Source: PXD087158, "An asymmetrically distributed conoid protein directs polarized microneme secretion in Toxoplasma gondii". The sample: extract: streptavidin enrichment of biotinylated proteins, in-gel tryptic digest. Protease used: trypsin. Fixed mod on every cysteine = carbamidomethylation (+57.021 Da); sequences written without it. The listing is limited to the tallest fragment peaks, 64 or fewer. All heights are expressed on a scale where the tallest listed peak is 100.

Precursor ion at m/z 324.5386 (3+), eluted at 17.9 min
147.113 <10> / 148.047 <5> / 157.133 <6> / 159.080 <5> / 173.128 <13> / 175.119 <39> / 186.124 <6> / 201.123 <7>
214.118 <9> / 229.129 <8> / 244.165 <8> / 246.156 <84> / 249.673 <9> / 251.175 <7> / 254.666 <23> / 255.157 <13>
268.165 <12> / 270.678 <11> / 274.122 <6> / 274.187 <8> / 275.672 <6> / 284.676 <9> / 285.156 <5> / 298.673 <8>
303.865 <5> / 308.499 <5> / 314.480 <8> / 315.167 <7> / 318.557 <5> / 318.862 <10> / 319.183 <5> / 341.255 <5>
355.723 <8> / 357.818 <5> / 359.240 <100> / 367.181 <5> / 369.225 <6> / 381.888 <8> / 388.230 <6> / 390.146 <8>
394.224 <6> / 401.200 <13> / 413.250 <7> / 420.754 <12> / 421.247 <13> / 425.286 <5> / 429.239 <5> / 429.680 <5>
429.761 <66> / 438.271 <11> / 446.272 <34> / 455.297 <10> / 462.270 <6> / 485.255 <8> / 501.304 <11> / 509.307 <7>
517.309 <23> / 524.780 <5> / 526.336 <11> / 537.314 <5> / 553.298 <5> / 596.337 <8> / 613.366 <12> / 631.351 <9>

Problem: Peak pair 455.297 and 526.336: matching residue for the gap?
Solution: A gap of 71.039 fits alanine (A), residue mass 71.037.

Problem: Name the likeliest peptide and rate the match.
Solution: LKVNASLAR
Assignment confidence: confident

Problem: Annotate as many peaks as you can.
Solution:
359.24 → y3
246.16 → y2
429.76 → y8²⁺
175.12 → y1
446.27 → y4
517.31 → y5
254.67 → b5-H2O²⁺
173.13 → internal SL-CO
421.25 → y8-NH3²⁺
255.16 → b5-NH3²⁺
420.75 → y8-H2O²⁺
613.37 → b6
526.34 → b5
438.27 → b4-NH3
455.30 → b4
318.86 → prec-NH3³⁺
631.35 → y6
214.12 → internal VN
298.67 → b6-NH3²⁺
229.13 → y2-NH3
596.34 → b6-NH3
413.25 → internal KVNA
509.31 → b5-NH3
201.12 → internal SL
186.12 → internal VN-CO
285.16 → internal VNA
341.26 → b3

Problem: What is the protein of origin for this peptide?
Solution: 40S ribosomal protein S25 (RPS25, S8GAY1), residues 122 to 130.

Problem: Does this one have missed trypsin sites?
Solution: Count: 1. Location: after K2.

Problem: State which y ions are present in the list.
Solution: y1, y2, y3, y4, y5, y6 and y8.

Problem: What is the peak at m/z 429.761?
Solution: The peak at m/z 429.761 is assigned to y8²⁺, which represents the last 8 residues (KVNASLAR), charge 2+.